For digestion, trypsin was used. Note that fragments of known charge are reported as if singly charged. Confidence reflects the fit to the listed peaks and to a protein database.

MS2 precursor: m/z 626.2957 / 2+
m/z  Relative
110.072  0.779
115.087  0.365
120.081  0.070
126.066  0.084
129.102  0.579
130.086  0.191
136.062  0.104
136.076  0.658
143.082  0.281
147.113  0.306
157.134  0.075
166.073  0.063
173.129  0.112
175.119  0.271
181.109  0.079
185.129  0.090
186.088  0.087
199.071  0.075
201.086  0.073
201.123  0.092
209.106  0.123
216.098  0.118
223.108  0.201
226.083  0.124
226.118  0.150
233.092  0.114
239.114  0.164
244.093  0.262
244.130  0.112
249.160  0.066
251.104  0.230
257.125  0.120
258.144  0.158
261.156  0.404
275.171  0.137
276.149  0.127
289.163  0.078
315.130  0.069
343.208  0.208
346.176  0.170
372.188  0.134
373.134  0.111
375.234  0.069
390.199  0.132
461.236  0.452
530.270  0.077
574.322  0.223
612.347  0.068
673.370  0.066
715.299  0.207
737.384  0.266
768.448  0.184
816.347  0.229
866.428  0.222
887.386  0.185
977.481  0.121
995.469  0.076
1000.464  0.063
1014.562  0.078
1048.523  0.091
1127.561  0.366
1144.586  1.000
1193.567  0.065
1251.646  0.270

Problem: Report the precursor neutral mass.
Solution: 1250.577 Da, calculated as (m/z − 1.00728) × 2.

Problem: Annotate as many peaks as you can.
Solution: {"a2": 115.087, "y1-H2O": 129.102, "y1-NH3": 130.086, "imm Y": 136.076, "b2": 143.082, "y1": 147.113, "b3-H2O": 239.114, "y2-NH3": 244.130, "b3": 257.125, "y2": 261.156, "int ANE": 315.130, "y3-H2O": 372.188, "int NEE": 373.134, "y3": 390.199, "y4": 461.236, "y5": 574.322, "y6": 737.384, "y7": 866.428, "y8": 995.469}

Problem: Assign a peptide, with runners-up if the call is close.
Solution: AANEEYIAENK
How sure: very strong, 99%

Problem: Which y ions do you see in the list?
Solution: y1, y2, y3, y4, y5, y6, y7 and y8.

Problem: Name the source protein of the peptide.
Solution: Thyroid receptor-interacting protein 11-like isoform X1 (LOC118276679, A0A9R0F092, Spodoptera frugiperda), residues 193 to 203; the same sequence is also encoded elsewhere (other genes: 1).

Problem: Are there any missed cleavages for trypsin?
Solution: It has none.

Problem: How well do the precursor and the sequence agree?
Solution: Theoretical m/z 626.2962; mass error -0.8 ppm.